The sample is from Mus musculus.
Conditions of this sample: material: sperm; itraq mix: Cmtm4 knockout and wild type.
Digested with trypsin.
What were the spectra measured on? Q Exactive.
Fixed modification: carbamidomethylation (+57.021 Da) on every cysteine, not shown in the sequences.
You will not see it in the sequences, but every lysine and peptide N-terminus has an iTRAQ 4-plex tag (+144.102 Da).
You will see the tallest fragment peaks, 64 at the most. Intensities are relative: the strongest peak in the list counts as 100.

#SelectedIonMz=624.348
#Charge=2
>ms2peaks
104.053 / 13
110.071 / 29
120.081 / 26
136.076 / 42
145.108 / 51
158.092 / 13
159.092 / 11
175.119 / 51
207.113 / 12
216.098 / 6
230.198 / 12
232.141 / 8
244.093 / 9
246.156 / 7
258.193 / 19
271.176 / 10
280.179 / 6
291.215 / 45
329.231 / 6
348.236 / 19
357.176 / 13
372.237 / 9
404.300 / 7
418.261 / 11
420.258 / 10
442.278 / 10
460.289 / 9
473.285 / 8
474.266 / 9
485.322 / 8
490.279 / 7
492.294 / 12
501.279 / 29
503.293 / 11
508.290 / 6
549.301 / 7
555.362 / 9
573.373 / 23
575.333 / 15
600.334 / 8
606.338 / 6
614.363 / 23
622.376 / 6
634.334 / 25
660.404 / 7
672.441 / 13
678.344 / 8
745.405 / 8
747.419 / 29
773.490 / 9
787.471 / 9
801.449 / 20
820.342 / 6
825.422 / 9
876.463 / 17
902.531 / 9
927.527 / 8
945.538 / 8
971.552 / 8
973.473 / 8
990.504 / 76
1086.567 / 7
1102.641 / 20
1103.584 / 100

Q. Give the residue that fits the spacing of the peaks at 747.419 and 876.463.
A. The distance between the peaks is 129.044, which fits the residue mass of glutamate (E), 129.043.

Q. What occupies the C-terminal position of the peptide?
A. R (arginine).

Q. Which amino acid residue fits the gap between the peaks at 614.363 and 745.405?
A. A difference of 131.042 is observed; it matches methionine (M), residue mass 131.040.

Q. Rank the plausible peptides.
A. {"LNELMSQIR": 0.99}

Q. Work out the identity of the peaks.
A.
104.053,M immonium
145.108,whole tag
158.092,y1-17
175.119,y1
230.198,a1
258.193,b1
271.176,y2-17
357.176,NEL internal
372.237,b2
473.285,a3
501.279,b3
503.293,y4
614.363,b4
634.334,y5
745.405,b5
747.419,y6
876.463,y7
973.473,y8-17
990.504,y8